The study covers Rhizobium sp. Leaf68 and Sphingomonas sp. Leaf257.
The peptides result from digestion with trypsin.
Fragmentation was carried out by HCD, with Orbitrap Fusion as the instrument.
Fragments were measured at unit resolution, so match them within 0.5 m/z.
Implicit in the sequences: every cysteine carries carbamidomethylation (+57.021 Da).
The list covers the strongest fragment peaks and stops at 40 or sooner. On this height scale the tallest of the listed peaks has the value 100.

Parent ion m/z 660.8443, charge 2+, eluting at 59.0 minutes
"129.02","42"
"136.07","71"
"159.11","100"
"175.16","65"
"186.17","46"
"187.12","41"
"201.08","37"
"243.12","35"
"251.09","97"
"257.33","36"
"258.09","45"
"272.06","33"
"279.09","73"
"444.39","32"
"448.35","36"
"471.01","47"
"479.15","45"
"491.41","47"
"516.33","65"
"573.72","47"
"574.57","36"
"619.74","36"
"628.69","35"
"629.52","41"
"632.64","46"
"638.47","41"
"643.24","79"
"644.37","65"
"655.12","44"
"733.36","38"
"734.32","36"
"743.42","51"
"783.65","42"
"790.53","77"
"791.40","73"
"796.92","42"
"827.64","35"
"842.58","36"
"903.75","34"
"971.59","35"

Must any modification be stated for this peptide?
No, none to report.

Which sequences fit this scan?
- DYAEVNLGAIQK (99%)

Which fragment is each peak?
251.09 = a2, 279.09 = b2, 136.07 = Y immonium, 516.33 = y5, 743.42 = y7, 479.15 = b4, 629.52 = y6, 842.58 = y8, 971.59 = y9

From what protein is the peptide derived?
Large ribosomal subunit protein uL15 (rplO, A0A147J9D6, Sphingomonas sanguinis), residues 72 to 83 (other genes whose proteins hold it: 1).

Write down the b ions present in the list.
b2 and b4.

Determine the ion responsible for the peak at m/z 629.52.
Peak at m/z 629.52, assigned y6: the last 6 residues (LGAIQK), charge 1+.